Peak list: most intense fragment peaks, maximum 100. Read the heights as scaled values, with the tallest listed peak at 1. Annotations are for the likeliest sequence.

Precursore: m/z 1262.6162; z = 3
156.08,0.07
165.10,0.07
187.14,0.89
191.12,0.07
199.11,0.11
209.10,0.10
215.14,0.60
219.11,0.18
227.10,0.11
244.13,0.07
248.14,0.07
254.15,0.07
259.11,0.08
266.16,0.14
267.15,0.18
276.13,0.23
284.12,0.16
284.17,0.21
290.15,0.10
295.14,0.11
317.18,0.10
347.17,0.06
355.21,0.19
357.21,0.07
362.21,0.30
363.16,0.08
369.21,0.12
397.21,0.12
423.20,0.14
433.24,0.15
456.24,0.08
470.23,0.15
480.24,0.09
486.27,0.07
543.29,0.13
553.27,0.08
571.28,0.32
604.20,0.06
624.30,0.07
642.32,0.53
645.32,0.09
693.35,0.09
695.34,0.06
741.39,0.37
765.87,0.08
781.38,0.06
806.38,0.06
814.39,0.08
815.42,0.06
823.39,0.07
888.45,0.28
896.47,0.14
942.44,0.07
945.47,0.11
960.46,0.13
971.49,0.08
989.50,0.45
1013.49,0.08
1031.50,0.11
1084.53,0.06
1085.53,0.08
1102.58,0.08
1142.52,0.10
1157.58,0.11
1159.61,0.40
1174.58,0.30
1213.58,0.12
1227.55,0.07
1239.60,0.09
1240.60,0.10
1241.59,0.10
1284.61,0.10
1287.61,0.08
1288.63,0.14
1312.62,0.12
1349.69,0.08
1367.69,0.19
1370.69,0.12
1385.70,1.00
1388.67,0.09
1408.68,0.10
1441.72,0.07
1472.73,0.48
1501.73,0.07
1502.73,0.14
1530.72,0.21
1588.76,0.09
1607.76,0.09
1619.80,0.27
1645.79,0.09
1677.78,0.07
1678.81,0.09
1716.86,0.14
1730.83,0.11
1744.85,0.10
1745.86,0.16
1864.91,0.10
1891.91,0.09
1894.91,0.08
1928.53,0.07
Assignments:
y2 +HK: 284.17
y3 +A: 355.21
y4 +D: 470.23
y5 +T: 571.28
y6 +A: 642.32
y7 +V: 741.39
y8 +F: 888.45
y9 +T: 989.50
y10 +L: 1102.58
y11 +G: 1159.61
y12 +E: 1288.63
y13 +P: 1385.70
y13 2+: 693.35
y14 +S: 1472.73
y15 +F: 1619.80
y17 +FQ: 1894.91
b2 +TI: 215.14
b3 +F: 362.21
b4 +A: 433.24
b11: 1174.58
b13 +PV: 1370.69
b14 +M: 1501.73
b15 +S: 1588.76
b16 +G: 1645.79
b16 2+: 823.39
b17 +V: 1744.85
b18 +F: 1891.91
b21 2+ +FQF: 1157.58
y2-H2O: 266.16
y2-NH3: 267.15
y5-H2O: 553.27
y6-H2O: 624.30
y9-H2O: 971.49
y13-H2O: 1367.69
y16-NH3: 1730.83
b5-H2O: 486.27
b6-H2O: 543.29
b16-H2O 2+: 814.39
b23-H2O 2+: 1240.60
a2: 187.14
a17: 1716.86
int FA-CO: 191.12
int PE-CO: 199.11
int AH: 209.10
int FA: 219.11
int PE: 227.10
int SGV: 244.13
int FQ-CO: 248.14
int FQ: 276.13
int PEG: 284.12
int FAA: 290.15
int FF: 295.14
int QFS: 363.16
int PEGL: 397.21
int FFQ: 423.20
int PEGLTF: 645.32
b17 13C: 1745.86
Interpretation: TIFAAGNDDLRPVMSGVFFQFSPEGLTFVATDAHK
Estimated probability: 99%
Modifications: none; Chemical formula: C173H257N43O51S; Calculated mass: 3784.8559 Da; Intensity explained: 75%; Bond coverage: 24 of 34; From protein: Beta sliding clamp (Fjoh_2720, A5FGC6); Residues the ladder does not order: T1-I2, A5-R11, P12-V13, F19-Q20, H34-K35

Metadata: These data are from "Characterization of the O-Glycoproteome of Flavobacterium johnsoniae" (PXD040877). The sample was sourced from Flavobacterium johnsoniae UW101. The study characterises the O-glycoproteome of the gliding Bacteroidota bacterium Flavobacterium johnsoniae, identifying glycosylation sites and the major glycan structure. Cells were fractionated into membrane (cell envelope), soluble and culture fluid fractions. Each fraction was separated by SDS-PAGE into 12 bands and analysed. The sample: strain: UW101; material: soluble fraction; extract: SDS-PAGE gel bands, trypsin digest. The enzyme used for digestion was trypsin. The experiment used Orbitrap Fusion Lumos as its mass spectrometer.